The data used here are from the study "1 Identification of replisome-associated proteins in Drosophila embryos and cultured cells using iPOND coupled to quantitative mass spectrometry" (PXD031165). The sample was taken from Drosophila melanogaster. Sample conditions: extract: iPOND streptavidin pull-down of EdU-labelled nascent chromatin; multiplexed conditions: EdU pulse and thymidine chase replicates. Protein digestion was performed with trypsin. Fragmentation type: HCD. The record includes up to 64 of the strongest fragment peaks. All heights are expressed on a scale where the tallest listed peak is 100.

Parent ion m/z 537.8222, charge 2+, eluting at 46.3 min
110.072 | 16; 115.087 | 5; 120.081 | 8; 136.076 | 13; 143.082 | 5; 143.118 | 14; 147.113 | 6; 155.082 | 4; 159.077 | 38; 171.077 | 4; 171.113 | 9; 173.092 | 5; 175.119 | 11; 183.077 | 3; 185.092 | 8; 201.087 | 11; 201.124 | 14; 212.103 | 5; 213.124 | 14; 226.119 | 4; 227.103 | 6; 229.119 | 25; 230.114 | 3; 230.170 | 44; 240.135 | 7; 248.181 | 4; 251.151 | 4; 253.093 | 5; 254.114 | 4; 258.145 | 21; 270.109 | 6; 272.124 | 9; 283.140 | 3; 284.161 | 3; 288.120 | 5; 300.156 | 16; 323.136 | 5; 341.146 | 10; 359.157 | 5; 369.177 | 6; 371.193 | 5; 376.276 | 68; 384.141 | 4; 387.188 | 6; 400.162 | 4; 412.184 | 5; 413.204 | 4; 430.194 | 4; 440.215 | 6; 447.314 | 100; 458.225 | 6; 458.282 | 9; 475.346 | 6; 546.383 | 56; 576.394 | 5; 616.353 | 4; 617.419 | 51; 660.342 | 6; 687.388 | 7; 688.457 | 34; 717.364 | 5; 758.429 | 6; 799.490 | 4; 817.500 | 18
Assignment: SAVEAAVAK(tmt) - 99%
PTMs: a TMT 6/10/11-plex tag on K9 | Calculated mass: 1073.6284 Da | Mass error: +1.4 ppm | Share of listed intensity explained: 73% | Protein match: Hydroxysteroid dehydrogenase-like protein 2 (Hsdl2, Q9VB10) | Protein's organism: Drosophila melanogaster | Observed mass: 1073.630 Da
Annotated peaks: 376.28 [y1]; 447.31 [y2]; 546.38 [y3]; 617.42 [y4]; 688.46 [y5]; 817.50 [y6]; 159.08 [b2]; 258.15 [b3]; 387.19 [b4]; 458.23 [b5]; 799.49 [y6-H2O]; 240.14 [b3-H2O]; 369.18 [b4-H2O]; 440.22 [b5-H2O]; 115.09 [internal-AA-CO]; 143.08 [internal-AA]; 143.12 [internal-AV-CO]; 171.11 [internal-AV]; 173.09 [internal-EA-CO]; 183.08 [internal-EA-H2O]; 201.09 [internal-EA]; 201.12 [internal-VE-CO]; 229.12 [internal-VE]; 254.11 [internal-EAA-H2O]; 272.12 [internal-EAA]; 300.16 [internal-AVE]; 371.19 [internal-AVEA]; 230.17 [cleaved tag]